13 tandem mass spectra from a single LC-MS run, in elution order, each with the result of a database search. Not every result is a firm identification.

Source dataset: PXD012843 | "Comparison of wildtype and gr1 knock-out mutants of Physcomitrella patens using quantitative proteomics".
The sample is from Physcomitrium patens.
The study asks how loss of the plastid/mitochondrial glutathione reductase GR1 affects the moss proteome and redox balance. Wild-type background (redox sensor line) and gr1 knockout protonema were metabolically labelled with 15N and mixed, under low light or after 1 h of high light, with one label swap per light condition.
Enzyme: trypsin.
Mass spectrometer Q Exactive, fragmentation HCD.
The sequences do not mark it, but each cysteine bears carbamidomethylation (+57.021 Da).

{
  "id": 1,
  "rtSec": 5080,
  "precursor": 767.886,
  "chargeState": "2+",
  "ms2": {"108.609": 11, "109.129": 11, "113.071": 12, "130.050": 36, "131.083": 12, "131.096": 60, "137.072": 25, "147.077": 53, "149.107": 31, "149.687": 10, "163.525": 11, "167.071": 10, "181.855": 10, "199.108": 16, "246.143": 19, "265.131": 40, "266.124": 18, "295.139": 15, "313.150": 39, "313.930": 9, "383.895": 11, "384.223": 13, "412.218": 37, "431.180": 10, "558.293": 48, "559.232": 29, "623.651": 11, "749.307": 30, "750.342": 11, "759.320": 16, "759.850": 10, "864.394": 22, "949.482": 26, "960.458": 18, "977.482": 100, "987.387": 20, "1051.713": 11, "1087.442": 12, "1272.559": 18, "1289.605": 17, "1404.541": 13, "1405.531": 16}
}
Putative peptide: HQLQQDNLPTNVQ (prob. 99%)
Explained peaks: 130.050 is y1-NH3 | 147.077 is y1 | 246.143 is y2 | 266.124 is b2 | 295.139 is internal-PTN-H2O | 313.150 is internal-PTN | 412.218 is internal-PTNV | 558.293 is y5 | 750.342 is b6 | 864.394 is b7 | 949.482 is a8 | 960.458 is b8-NH3 | 977.482 is b8 | 1289.605 is b11

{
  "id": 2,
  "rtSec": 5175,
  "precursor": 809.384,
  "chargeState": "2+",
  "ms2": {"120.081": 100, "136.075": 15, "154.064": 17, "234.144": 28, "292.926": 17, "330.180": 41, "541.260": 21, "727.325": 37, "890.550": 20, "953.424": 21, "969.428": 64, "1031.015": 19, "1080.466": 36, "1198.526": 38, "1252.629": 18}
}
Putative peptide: LSFATQGGQGEGSYSK with an M+1 precursor (prob. 90%)
Explained peaks: 120.081 is immonium F | 136.075 is immonium Y | 234.144 is y2 | 330.180 is b3-H2O | 541.260 is y5 | 727.325 is y7 | 969.428 is y10 | 1080.466 is y11-NH3 | 1198.526 is y12

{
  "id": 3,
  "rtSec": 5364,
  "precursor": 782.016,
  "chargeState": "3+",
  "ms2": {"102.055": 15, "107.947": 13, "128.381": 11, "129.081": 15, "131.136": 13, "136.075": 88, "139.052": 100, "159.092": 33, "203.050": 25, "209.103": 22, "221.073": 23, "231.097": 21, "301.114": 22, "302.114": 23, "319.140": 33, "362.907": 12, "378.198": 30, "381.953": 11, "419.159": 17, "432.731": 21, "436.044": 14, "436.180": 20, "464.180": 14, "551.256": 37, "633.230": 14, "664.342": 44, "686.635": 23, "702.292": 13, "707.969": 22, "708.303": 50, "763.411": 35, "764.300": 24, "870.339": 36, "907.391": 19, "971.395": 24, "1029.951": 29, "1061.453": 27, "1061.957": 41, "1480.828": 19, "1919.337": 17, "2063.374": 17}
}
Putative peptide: AHDVQIVTESEYTNCAM[Oxidation]SSGK with an M+1 precursor (prob. 90%)
Explained peaks: 102.055 is immonium E | 136.075 is immonium Y | 209.103 is b2 | 378.198 is y4 | 432.731 is b8++ | 551.256 is b5 | 664.342 is b6 | 763.411 is b7 | 870.339 is y8 | 907.391 is y9-CH4SO | 971.395 is y9 | 1061.453 is b19-H2O++ | 1061.957 is b19-H2O++ isotope

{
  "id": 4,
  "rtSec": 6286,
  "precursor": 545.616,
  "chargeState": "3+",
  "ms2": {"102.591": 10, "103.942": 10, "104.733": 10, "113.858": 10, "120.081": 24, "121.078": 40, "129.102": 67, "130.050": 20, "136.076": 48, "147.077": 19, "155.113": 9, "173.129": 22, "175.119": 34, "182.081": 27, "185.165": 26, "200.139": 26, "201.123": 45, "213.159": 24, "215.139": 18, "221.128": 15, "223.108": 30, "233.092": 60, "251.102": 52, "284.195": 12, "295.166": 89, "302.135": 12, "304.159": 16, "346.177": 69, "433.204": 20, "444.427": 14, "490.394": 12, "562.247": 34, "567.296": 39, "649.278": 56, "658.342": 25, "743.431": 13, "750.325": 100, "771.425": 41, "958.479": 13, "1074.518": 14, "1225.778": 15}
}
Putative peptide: LKDSVDLLTSEEER with an M+1 precursor (prob. 99%)
Explained peaks: 175.119 is y1 | 302.135 is internal-DSV | 304.159 is y2 | 433.204 is y3 | 562.247 is y4 | 649.278 is y5 | 658.342 is b6 | 743.431 is a7 | 750.325 is y6 | 771.425 is b7 | 958.479 is y8-H2O

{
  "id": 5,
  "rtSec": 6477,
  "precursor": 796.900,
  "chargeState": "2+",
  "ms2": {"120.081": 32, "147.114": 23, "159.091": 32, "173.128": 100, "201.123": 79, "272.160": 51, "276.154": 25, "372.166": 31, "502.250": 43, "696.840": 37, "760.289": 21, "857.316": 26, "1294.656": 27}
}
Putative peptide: SIAFDEIDKAPEEK with an M+1 precursor (prob. 90%)
Explained peaks: 120.081 is immonium F | 147.114 is y1 | 173.128 is a2 | 201.123 is b2 | 272.160 is b3 | 276.154 is y2 | 502.250 is y4

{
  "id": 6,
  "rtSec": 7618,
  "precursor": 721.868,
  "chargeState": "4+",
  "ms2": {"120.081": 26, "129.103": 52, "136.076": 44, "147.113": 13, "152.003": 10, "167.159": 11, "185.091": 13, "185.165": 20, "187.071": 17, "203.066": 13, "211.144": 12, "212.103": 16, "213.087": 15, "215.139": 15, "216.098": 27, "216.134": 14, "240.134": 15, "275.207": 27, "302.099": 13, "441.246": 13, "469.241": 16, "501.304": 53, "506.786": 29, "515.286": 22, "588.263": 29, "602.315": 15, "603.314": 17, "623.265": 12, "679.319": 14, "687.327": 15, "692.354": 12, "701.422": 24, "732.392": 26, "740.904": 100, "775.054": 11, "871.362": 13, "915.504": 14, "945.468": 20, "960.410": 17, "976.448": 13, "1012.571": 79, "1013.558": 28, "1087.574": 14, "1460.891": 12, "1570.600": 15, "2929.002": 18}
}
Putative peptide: SKADDAVSDANTNLPNGSLPDVSLPEKK with an M+2 precursor (prob. 85%)
Explained peaks: 129.103 is y1-H2O | 147.113 is y1 | 185.091 is internal-PD-CO | 187.071 is internal-AD | 203.066 is internal-SD | 211.144 is internal-LP | 212.103 is internal-PN | 213.087 is internal-PD | 216.098 is internal-NT | 216.134 is b2 | 275.207 is y2 | 302.099 is internal-ADD | 469.241 is internal-PNGSL | 501.304 is y4 | 506.786 is y9++ | 588.263 is b6 | 687.327 is b7 | 701.422 is y6 | 732.392 is y14-NH3++ | 740.904 is y14++ | 871.362 is b9-H2O | 915.504 is y8 | 960.410 is b10 | 1012.571 is y9

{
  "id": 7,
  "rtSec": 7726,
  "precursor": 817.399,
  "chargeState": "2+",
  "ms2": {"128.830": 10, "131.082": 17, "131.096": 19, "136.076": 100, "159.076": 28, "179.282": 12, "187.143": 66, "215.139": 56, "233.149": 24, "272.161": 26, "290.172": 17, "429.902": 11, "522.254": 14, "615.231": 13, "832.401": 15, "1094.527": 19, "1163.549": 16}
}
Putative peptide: TLTTDKGDVYSYGTL (prob. 90%)
Explained peaks: 131.082 is internal-GT-CO | 136.076 is immonium Y | 159.076 is internal-GT | 187.143 is a2 | 215.139 is b2 | 233.149 is y2 | 272.161 is y3-H2O | 290.172 is y3 | 522.254 is y5-H2O | 832.401 is b8 | 1094.527 is b10 | 1163.549 is b11-H2O

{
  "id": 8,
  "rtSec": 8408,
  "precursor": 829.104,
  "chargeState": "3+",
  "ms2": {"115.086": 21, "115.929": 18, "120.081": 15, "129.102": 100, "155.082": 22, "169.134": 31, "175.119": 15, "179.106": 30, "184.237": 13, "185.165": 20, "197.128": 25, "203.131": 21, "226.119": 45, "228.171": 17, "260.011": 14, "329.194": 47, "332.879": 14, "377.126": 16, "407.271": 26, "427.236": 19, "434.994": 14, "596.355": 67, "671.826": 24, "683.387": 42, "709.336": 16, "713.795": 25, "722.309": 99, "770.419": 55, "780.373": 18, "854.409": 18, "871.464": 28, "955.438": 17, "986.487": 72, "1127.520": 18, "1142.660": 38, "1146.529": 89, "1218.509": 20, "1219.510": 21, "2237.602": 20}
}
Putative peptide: VKPFTVVGGSLGPVCDTSSPGIGPR with an M+1 precursor (prob. 90%)
Explained peaks: 120.081 is immonium F | 155.082 is internal-GP | 169.134 is internal-PV-CO | 175.119 is y1 | 197.128 is internal-PV | 228.171 is b2 | 329.194 is y3 | 427.236 is y9-H2O++ | 596.355 is y6 | 671.826 is y13++ | 683.387 is y7 | 770.419 is y8 | 871.464 is y9 | 986.487 is y10 | 1142.660 is b12 | 1146.529 is y11

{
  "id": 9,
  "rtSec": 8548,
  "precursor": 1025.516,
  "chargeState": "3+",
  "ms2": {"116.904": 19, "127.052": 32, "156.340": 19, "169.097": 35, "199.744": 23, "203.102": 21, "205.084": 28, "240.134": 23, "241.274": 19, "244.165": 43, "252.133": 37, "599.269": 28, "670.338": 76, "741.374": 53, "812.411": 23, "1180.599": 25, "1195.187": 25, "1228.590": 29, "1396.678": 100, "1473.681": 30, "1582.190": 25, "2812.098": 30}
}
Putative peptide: TEEPAAPAAVEISAPATAPAVETSAAPAEEPK with an M+1 precursor (prob. 60%)
Explained peaks: 169.097 is internal-PA | 203.102 is a2 | 240.134 is internal-PAA | 244.165 is y2 | 599.269 is b6 | 670.338 is y6 | 741.374 is y7 | 812.411 is y8 | 1180.599 is y25-H2O++ | 1228.590 is y12 | 1396.678 is y14

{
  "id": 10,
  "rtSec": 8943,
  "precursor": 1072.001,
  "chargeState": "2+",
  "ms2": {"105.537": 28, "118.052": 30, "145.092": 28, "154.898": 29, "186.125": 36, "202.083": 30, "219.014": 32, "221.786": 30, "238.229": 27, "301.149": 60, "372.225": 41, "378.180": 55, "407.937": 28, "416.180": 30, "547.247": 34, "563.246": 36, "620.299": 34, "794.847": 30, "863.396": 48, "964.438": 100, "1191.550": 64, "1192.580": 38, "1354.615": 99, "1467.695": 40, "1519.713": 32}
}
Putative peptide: VSNVDCIYNLTNEELCAK with an M+1 precursor (prob. 90%)
Explained peaks: 301.149 is b3 | 378.180 is y3 | 620.299 is y5 | 863.396 is y7 | 964.438 is y8 | 1191.550 is y10 | 1354.615 is y11 | 1467.695 is y12

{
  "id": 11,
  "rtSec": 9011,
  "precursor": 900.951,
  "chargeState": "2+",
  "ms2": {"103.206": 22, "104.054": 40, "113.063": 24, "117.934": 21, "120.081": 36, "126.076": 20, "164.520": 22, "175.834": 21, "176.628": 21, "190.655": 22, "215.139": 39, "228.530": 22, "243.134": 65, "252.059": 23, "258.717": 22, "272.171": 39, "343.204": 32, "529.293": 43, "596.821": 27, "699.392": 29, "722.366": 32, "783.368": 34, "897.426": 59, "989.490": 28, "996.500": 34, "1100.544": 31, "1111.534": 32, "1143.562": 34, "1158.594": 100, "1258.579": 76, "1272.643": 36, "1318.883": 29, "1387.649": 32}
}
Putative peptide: APMIDNPAYQGIWAPR with an M+1 precursor (prob. 90%)
Explained peaks: 104.054 is immonium M | 272.171 is y2 | 343.204 is y3 | 529.293 is y4 | 699.392 is y6 | 1158.594 is y10 | 1272.643 is y11 | 1387.649 is y12

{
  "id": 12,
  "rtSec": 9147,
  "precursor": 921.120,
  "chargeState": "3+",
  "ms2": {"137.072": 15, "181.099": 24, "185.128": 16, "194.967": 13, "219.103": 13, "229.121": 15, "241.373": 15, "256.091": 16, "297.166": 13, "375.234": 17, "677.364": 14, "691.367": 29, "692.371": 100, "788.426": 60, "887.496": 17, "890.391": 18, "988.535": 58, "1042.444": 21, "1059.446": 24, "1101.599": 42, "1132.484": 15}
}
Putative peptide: GSEVTEGGENVPM[Oxidation]ENLLTVGQEVTVR with an M+1 precursor (prob. 55%)
Explained peaks: 256.091 is b3-H2O | 375.234 is y3 | 788.426 is y7 | 887.496 is y8 | 988.535 is y9 | 1042.444 is b11-NH3 | 1059.446 is b11

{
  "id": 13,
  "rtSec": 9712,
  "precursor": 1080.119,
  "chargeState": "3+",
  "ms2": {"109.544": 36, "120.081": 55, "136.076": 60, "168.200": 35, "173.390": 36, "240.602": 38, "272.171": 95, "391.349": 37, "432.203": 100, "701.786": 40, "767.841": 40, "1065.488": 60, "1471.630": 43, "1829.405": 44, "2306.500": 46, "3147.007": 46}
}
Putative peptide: DGLM[Oxidation]ATHDEDTEAYFQDSEVNCFLCPR with an M+2 precursor (prob. 60%)
Explained peaks: 120.081 is immonium F | 136.076 is immonium Y | 272.171 is y2 | 432.203 is y3 | 701.786 is b13++ | 1065.488 is y8